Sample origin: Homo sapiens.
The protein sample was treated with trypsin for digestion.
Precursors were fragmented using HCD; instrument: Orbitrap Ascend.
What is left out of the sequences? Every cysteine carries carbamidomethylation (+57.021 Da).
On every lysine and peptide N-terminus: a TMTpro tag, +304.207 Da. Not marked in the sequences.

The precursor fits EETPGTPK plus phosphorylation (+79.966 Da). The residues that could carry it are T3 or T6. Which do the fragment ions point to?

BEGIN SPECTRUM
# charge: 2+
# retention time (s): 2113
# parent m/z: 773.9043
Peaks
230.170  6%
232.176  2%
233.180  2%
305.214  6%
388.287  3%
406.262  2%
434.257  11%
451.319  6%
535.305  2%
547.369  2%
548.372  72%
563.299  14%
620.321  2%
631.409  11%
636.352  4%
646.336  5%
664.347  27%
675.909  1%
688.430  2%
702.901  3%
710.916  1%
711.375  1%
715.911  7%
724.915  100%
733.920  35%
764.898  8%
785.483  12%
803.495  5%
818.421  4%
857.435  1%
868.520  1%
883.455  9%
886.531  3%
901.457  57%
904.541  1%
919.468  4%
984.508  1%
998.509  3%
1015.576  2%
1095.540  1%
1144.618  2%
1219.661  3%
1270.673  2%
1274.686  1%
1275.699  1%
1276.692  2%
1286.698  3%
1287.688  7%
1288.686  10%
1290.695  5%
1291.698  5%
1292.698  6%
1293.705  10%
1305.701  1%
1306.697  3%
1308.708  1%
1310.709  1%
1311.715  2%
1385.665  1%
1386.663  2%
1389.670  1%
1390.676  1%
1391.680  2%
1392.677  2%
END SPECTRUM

Checked against b3 at 664.347, b5 at 818.421 and y5 at 883.455: T6 fits, no fit for T3. The site is T6, and the peptide is written EETPGT(ph)PK.

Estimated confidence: very high
Assignments:
precursor-H3PO4(2+) 724.915
y2 548.372
b6-H3PO4 901.457
b3 664.347
b2 563.299
y5-H3PO4 785.483
y3-H3PO4 631.409
b1 434.257
y5 883.455
precursor-H2O(2+) 764.898
intact tag 305.214
y1 451.319
b3-H2O 646.336
b5 818.421
a3 636.352
b7-H3PO4 998.509
y6-H3PO4 886.531
y7-H3PO4 1015.576
a2 535.305
a1 406.262
y4-H3PO4 688.430
y3-H2O 711.375
y6 984.508
y7-H2O 1095.540